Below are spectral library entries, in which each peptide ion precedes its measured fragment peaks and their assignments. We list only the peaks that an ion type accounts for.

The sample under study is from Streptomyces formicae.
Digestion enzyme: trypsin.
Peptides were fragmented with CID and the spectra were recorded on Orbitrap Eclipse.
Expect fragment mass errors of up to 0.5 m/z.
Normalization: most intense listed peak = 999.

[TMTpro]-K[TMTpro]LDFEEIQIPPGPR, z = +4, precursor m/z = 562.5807
262.1|164 y5++
382.7|43 y7++
426.2|93 y4
427.1|28 y4 13C
439.2|34 y8++
523.3|999 y5
621.3|102 b5++
636.4|165 y6
637.4|63 y6 13C
685.9|633 b6++
742.4|172 b7++
764.5|142 y7
765.5|68 y7 13C
806.4|697 b8++
863.0|246 b9++
Est. probability: 0.99

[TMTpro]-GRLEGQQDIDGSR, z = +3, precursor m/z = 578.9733
301.2|23 y3-H2O
319.1|534 y3
380.7|81 b4++
434.2|22 y4
547.3|250 y5
548.2|44 y5 13C
594.8|439 b8++
651.3|30 b9++
662.4|25 y6
708.8|999 b10++
737.3|38 b11++
780.9|94 b12++
790.4|309 y7
975.5|69 y9
Est. probability: 0.99

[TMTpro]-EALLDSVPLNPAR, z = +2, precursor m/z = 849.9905
325.2|106 y3-H2O
326.2|122 y3-NH3
343.1|142 y3
434.3|485 b1
440.3|87 y4-NH3
457.3|63 y4
505.3|417 b2
570.3|55 y5
590.3|105 a3
618.4|653 b3
650.4|251 y6-NH3
667.4|999 y6
668.4|120 y6 13C
731.4|630 b4
748.5|71 y7-H2O
766.4|141 y7
840.9|316 precursor-H2O++
853.5|256 y8
905.5|59 a6
915.5|87 b6-H2O
933.5|282 b6
968.5|500 y9
1014.6|583 b7-H2O
1015.5|60 b7-H2O 13C
1032.6|702 b7
1081.5|546 y10
1082.6|78 y10 13C
1194.6|440 y11
1195.6|97 y11 13C
1242.8|84 b9
1265.7|737 y12
1266.7|81 y12 13C
1356.7|280 b10
1524.8|115 b12
Est. probability: 0.99